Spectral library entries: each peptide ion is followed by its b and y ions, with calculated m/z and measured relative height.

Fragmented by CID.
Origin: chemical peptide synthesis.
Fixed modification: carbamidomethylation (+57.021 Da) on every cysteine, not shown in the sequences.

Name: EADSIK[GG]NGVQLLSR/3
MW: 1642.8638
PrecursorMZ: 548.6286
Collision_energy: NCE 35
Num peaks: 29
175.119 2 y1
201.087 13 b2
244.663 2 y4++
262.151 14 y2
308.692 12 y5++
358.227 4 y6++
375.235 29 y3
386.737 3 y7++
403.146 1 b4
436.709 1 b7++
443.759 15 y8++
488.319 33 y4
514.754 9 b9++
516.230 5 b5
564.828 39 y9++
578.783 2 b10++
616.378 76 y5
621.370 9 y10++
635.325 4 b11++
664.886 4 y11++
691.867 4 b12++
715.446 4 y6
722.399 100 y12++
735.383 1 b13++
757.918 1 y13++
758.368 4 b6
772.468 5 y7
886.510 2 y8
1028.501 1 b9

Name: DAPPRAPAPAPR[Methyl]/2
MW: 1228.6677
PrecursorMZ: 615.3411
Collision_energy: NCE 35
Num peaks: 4
522.309 9 y10++
557.828 100 y11++
693.404 2 y7
944.495 2 b10

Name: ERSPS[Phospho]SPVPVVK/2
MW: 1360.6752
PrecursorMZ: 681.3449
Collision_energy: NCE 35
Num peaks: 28
246.181 14 y2
286.151 8 b2
345.250 2 y3
373.183 7 b3
411.163 14 b7++
442.302 98 y4
446.731 2 y8++
460.697 3 b8++
470.236 6 b4
495.257 3 y9++
509.224 7 b9++
541.371 4 y5
558.758 8 b10++
608.292 48 b11++
616.824 17 y11++
637.234 13 b5
638.424 100 y6
724.266 1 b6
725.456 2 y7
821.319 2 b7
892.454 6 y8
920.387 28 b8
989.507 12 y9
1017.440 1 b9
1076.539 7 y10
1116.509 10 b10
1215.577 15 b11
1232.640 1 y11

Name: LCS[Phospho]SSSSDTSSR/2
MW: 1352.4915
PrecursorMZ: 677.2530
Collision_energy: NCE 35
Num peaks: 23
262.151 12 y2
274.122 62 b2
349.183 32 y3
413.680 7 y8++
441.120 26 b3
450.231 64 y4
528.152 8 b4
540.696 4 y10++
565.258 47 y5
615.184 10 b5
620.711 74 y11++
652.290 61 y6
702.216 1 b6
739.322 100 y7
789.248 3 b7
826.354 80 y8
904.275 24 b8
913.386 60 y9
1005.323 9 b9
1080.384 79 y10
1092.355 3 b10
1179.387 4 b11
1240.415 2 y11

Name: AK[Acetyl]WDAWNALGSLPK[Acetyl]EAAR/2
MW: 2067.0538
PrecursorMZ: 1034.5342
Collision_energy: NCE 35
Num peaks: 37
317.193 4 y3
428.229 2 b3
446.236 4 y4
543.256 2 b4
578.283 1 b10++
614.293 4 b5
616.341 3 y5
678.341 2 b12++
713.394 100 y6
727.891 2 y13++
763.410 1 y14++
800.373 12 b6
820.923 1 y15++
826.478 19 y7
876.441 1 b15++
911.960 3 b16++
913.510 19 y8
914.416 21 b7
947.478 1 b17++
970.532 57 y9
985.453 13 b8
999.016 4 y17++
1083.616 21 y10
1098.537 21 b9
1154.653 12 y11
1155.558 14 b10
1242.590 7 b11
1268.696 18 y12
1355.674 19 b12
1452.727 3 b13
1454.775 5 y13
1525.812 5 y14
1640.839 2 y15
1751.875 2 b15
1822.912 2 b16
1826.918 1 y16
1893.949 4 b17

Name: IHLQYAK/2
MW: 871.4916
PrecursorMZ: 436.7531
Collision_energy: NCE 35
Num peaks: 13
147.113 4 y1
218.150 2 y2
246.650 1 b4++
251.150 53 b2
364.234 12 b3
380.211 74 y6++
381.213 33 y3
492.293 4 b4
509.272 12 y4
622.356 100 y5
655.356 3 b5
726.393 12 b6
759.415 5 y6

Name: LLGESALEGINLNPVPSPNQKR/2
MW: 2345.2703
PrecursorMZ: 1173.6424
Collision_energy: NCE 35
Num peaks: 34
413.239 2 b4
571.309 3 b6
625.354 2 y11++
642.368 9 y5
682.376 3 y12++
684.393 3 b7
729.400 4 y6
738.918 2 y13++
767.428 3 y14++
813.435 4 b8
826.453 100 y7
831.950 1 y15++
870.457 5 b9
888.492 4 y16++
924.010 4 y17++
925.521 5 y8
967.526 14 y18++
983.541 5 b10
1022.574 73 y9
1032.048 2 y19++
1060.558 13 y20++
1097.584 5 b11
1117.100 3 y21++
1136.617 33 y10
1210.668 9 b12
1249.701 11 y11
1324.711 8 b13
1363.744 34 y12
1476.828 5 y13
1520.832 8 b15
1533.850 31 y14
1662.892 11 y15
1775.976 4 y16
1847.013 1 y17

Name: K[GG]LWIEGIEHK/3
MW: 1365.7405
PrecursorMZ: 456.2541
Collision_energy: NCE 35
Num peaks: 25
142.589 3 y2++
147.113 6 y1
207.111 3 y3++
263.653 4 y4++
271.658 5 b3++
284.172 8 y2
292.164 42 y5++
328.200 6 b4++
356.229 26 b2
392.721 9 b5++
413.214 40 y3
421.232 7 b6++
477.774 2 b7++
506.267 57 y8++
526.298 15 y4
542.309 34 b3
562.809 11 y9++
583.320 65 y5
610.825 18 b9++
655.393 100 b4
712.362 28 y6
784.435 14 b5
825.446 6 y7
841.457 5 b6
1011.526 2 y8

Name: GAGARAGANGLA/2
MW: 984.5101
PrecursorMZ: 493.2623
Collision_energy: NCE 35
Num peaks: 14
203.139 1 y2
374.203 2 y4
392.196 7 b10++
400.722 2 y9++
413.226 13 b5
445.241 1 y5
448.738 100 b11++
484.263 20 b6
541.284 3 b7
573.299 3 y7
612.321 6 b8
726.364 5 b9
729.400 2 y8
783.386 8 b10

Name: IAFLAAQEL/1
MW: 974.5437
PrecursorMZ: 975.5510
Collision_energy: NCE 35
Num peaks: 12
332.197 2 b3
389.203 1 y3
445.281 1 b4
460.240 2 y4
516.318 9 b5
531.277 6 y5
587.355 17 b6
644.361 6 y6
715.414 30 b7
791.430 10 y7
844.456 100 b8
862.467 3 y8